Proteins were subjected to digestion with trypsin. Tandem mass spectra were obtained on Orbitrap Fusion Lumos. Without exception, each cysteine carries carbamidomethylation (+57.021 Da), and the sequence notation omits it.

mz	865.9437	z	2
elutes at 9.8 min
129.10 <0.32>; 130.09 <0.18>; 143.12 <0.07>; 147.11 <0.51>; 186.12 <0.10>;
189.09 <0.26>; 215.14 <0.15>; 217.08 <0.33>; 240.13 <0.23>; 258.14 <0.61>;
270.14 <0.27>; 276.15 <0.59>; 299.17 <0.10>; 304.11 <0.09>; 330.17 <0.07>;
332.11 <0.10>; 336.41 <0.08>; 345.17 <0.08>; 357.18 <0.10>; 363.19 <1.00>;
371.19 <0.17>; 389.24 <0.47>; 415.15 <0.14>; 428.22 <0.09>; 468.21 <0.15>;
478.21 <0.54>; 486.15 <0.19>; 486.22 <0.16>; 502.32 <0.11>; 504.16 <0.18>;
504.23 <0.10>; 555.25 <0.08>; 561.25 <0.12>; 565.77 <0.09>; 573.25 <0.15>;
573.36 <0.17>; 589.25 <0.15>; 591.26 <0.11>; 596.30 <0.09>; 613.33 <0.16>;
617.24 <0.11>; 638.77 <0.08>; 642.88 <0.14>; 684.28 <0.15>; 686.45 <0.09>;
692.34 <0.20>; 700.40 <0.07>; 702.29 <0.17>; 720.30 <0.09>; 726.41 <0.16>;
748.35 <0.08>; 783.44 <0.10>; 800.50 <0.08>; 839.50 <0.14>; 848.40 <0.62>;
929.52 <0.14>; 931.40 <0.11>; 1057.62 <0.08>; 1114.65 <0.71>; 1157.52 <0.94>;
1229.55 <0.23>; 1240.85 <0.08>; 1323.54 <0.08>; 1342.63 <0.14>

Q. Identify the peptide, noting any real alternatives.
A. SEDDGIGKENLAILEK 99%

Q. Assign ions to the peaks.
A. {"129.10": "y1-H2O", "130.09": "y1-NH3", "147.11": "y1", "186.12": "internal GK", "189.09": "a2", "217.08": "b2", "258.14": "y2-H2O", "276.15": "y2", "299.17": "internal NLA", "304.11": "a3", "332.11": "b3", "357.18": "internal ENL", "389.24": "y3", "486.15": "b5-H2O", "502.32": "y4", "504.16": "b5", "573.36": "y5", "589.25": "a6", "617.24": "b6", "642.88": "y12++", "686.45": "y6", "700.40": "y13++", "800.50": "y7", "929.52": "y8", "931.40": "b9", "1057.62": "y9", "1114.65": "y10", "1229.55": "b12", "1342.63": "b13"}

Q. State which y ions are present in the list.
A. y1, y2, y3, y4, y5, y6, y7, y8, y9, y10, y12 and y13.

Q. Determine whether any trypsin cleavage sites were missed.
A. It contains 1, located after K8.